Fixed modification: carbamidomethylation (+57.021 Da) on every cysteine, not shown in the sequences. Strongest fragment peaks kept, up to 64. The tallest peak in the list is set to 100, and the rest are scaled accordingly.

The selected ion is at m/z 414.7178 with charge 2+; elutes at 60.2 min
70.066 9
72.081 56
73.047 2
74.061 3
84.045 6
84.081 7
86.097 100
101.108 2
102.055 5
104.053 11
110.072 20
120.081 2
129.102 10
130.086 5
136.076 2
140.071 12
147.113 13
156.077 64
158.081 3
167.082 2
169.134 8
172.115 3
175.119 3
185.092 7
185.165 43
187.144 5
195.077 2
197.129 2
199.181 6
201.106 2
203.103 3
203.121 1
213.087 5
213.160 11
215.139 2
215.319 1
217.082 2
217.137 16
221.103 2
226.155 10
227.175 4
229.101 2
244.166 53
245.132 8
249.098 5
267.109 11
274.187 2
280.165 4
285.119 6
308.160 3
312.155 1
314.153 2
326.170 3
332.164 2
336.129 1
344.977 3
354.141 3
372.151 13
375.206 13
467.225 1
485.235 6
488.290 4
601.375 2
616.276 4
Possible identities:
1. VLMLSEH: 0.95
Modifications: none | Chemical formula: C36H61N9O11S | Theoretical neutral mass: 827.4211 Da | Matched intensity: 62% | Neutral mass: 827.421 Da | Stretches of unproven order: V1-L2
Peak identities:
156.077: y1
285.119: y2
372.151: y3
485.235: y4
616.276: y5
213.160: b2
267.109: y2-H2O
354.141: y3-H2O
467.225: y4-H2O
185.165: a2
217.082: int. SE
217.137: int. LM-CO
245.132: int. LM
314.153: int. MLS-H2O
332.164: int. MLS
72.081: imm. V
84.045: imm. E-H2O
86.097: imm. L/I
102.055: imm. E
104.053: imm. M
110.072: imm. H

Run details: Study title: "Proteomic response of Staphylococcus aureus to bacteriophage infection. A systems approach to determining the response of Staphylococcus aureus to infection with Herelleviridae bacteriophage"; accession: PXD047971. The sample analysed here came from Staphylococcus aureus. The sample was digested using trypsin. Instrument used: Q Exactive HF.